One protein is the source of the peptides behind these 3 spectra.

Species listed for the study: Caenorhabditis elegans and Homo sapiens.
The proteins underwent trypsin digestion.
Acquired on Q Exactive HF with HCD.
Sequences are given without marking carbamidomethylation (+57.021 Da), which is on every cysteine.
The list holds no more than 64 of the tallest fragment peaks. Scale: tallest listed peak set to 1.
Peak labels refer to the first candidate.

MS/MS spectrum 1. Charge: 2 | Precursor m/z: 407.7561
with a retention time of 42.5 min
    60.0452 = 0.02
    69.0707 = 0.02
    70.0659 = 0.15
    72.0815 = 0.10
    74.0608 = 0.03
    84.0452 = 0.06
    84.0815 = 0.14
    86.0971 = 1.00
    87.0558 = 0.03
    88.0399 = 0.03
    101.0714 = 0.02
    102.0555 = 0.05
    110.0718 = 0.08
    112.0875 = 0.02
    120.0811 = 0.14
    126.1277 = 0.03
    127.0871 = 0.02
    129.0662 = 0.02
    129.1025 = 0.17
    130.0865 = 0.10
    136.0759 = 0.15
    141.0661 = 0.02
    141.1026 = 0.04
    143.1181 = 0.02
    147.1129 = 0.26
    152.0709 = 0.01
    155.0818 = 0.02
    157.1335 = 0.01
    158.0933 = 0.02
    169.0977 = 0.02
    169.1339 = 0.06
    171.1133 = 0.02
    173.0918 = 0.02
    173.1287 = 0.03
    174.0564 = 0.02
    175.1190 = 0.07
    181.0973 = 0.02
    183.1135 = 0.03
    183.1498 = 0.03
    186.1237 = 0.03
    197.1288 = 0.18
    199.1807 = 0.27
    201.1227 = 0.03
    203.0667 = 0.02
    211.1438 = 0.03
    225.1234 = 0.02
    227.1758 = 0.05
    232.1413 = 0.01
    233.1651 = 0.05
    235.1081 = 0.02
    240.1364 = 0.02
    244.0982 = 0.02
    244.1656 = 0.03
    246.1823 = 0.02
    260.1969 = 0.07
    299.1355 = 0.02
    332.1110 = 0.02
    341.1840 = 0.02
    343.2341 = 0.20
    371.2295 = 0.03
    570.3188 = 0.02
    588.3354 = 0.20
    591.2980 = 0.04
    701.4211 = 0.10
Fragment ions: {"y1": 147.11, "y2": 246.18, "y3": 343.23, "y6": 588.34, "y7": 701.42, "b2": 227.18, "b4": 371.23, "y1-H2O": 129.10, "y1-NH3": 130.09, "a2": 199.18, "int(LG-CO)": 143.12, "int(PV-CO)": 169.13, "int(LG)": 171.11, "int(PV)": 197.13, "immonium S": 60.05, "immonium P": 70.07, "immonium V": 72.08, "immonium T": 74.06, "immonium K-NH3": 84.08, "immonium L/I": 86.10}
Suggested sequence: ILGSTPVK
P(correct): 99%

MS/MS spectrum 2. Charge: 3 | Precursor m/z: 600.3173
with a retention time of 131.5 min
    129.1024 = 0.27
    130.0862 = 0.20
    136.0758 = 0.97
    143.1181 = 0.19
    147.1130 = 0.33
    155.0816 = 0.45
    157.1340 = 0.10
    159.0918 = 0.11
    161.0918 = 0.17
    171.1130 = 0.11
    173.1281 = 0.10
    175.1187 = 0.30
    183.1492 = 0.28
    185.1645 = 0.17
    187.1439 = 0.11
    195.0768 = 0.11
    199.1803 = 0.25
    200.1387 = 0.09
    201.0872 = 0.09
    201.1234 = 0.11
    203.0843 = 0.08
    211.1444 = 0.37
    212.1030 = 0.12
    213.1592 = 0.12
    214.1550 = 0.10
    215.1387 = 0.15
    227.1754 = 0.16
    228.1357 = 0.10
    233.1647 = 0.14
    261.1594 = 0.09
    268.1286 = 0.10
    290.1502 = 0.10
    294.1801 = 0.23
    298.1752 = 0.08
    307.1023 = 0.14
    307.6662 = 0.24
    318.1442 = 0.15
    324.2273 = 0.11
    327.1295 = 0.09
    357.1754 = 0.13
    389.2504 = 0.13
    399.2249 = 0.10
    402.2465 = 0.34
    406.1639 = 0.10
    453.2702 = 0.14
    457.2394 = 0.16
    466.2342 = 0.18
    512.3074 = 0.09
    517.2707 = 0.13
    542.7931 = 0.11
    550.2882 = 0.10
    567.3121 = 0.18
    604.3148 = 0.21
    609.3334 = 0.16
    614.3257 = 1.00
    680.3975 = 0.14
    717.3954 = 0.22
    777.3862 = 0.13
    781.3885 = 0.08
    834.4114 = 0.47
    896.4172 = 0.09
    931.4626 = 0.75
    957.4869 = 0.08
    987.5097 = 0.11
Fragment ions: {"y1": 175.12, "y3": 402.25, "y4": 517.27, "y5": 614.33, "y5(2+)": 307.67, "y6": 777.39, "y7": 834.41, "y8": 931.46, "y8(2+)": 466.23, "b4": 399.22, "b5": 512.31, "b3-H2O": 268.13, "a2": 161.09, "int(SPL)": 298.18, "int(PGY)": 318.14, "int(PLI)": 324.23, "int(PDN)": 327.13, "int(IEN)": 357.18, "int(PLIE)": 453.27, "int(PLIEN)": 567.31, "int(PLIENL)": 680.40, "immonium Y": 136.08}
Suggested sequence: TSPLIENLPGYPDNIR
P(correct): 99%

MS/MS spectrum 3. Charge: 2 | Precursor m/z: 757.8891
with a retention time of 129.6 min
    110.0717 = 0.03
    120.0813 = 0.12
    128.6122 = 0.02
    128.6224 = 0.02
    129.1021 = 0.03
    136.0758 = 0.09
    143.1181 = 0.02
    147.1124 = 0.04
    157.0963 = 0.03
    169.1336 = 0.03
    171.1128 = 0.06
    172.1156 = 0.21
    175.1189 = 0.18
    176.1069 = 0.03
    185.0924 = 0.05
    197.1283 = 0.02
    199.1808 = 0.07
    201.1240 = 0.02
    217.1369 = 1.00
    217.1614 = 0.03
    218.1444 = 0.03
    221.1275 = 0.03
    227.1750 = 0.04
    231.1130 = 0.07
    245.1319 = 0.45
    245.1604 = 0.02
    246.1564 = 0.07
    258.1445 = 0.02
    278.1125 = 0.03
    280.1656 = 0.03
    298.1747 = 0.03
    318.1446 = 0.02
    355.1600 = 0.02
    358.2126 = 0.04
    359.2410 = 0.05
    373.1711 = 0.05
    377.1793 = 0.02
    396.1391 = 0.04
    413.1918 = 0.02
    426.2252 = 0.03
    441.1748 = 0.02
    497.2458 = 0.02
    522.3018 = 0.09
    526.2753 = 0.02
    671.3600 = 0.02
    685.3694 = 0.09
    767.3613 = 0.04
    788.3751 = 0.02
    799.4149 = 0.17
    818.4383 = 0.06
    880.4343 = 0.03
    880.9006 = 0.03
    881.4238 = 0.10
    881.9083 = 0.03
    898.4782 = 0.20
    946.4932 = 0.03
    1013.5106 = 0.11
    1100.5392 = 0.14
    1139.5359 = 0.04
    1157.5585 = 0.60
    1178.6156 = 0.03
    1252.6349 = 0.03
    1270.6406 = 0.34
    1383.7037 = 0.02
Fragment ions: {"y1": 175.12, "y2": 246.16, "y3": 359.24, "y4": 522.30, "y5": 685.37, "y6": 799.41, "y7": 898.48, "y8": 1013.51, "y9": 1100.54, "y10": 1157.56, "y11": 1270.64, "b2": 245.13, "b3": 358.21, "y10-H2O": 1139.54, "y11-H2O": 1252.63, "a2": 217.14, "int(LG-CO)": 143.12, "int(LG)": 171.11, "int(LL-CO)": 199.18, "int(LL)": 227.18, "int(LGS)": 258.14, "int(NY)": 278.11, "int(LGSD)": 373.17, "int(VNY)": 377.18, "int(NYY)": 441.17, "immonium Y": 136.08}
Suggested sequence: MLLGSDVNYYIAR
P(correct): 99%

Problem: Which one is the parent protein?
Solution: Strictosidine synthase conserved region domain-containing protein (CELE_T12G3.4, Q22437, Caenorhabditis elegans).

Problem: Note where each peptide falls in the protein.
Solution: ILGSTPVK (44-51), TSPLIENLPGYPDNIR (327-342), MLLGSDVNYYIAR (432-444).

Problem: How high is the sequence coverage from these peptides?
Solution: They cover 8% of the protein, 37 of its 447 residues.